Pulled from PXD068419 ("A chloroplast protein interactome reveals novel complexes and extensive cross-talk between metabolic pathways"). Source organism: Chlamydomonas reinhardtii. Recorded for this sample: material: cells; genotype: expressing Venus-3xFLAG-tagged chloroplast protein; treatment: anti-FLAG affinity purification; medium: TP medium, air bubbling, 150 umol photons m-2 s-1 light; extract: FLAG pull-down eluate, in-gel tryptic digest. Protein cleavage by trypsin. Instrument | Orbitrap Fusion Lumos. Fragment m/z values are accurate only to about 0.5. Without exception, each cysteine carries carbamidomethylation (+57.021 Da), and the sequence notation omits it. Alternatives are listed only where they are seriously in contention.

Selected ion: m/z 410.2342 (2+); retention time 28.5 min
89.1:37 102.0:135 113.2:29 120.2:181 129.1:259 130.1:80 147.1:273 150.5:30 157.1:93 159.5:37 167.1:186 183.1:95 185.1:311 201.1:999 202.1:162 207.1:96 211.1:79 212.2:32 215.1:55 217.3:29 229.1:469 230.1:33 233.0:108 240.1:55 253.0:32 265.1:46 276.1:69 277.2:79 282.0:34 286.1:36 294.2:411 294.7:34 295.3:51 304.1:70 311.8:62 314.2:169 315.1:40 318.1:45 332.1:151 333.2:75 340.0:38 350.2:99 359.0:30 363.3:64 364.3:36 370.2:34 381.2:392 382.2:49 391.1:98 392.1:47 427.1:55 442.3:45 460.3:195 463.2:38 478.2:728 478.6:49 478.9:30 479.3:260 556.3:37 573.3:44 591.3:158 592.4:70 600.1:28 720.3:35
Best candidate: VEIPSFK (99%)
Chemical formula: C39H62N8O11; Precursor mass error: +0.1 ppm; Explained intensity: 59%; Source protein: Rhodanese domain-containing protein (CHLRE_05g247450v5, A0A2K3DS48); Location: 264-270; Measured neutral mass: 818.454 Da
Matched peaks:
89.1 37 none
102.0 135 none
113.2 29 none
120.2 181 imm(F)
129.1 259 y1-H2O
130.1 80 none
147.1 273 y1
150.5 30 none
157.1 93 none
159.5 37 none
167.1 186 none
183.1 95 none
185.1 311 none
201.1 999 a2
202.1 162 none
207.1 96 none
211.1 79 b2-H2O
212.2 32 none
215.1 55 none
217.3 29 none
229.1 469 b2
230.1 33 none
233.0 108 none
240.1 55 none
253.0 32 none
265.1 46 none
276.1 69 none
277.2 79 y2-NH3
282.0 34 none
286.1 36 none
294.2 411 y2
294.7 34 none
295.3 51 none
304.1 70 none
311.8 62 none
314.2 169 a3
315.1 40 none
318.1 45 none
332.1 151 none
333.2 75 none
340.0 38 none
350.2 99 none
359.0 30 none
363.3 64 y3-H2O
364.3 36 none
370.2 34 none
381.2 392 y3
382.2 49 y3 iso1
391.1 98 none
392.1 47 none
427.1 55 none
442.3 45 none
460.3 195 y4-H2O
463.2 38 none
478.2 728 y4
478.6 49 none
478.9 30 none
479.3 260 none
556.3 37 none
573.3 44 y5-H2O
591.3 158 y5
592.4 70 y5 iso1
600.1 28 none
720.3 35 y6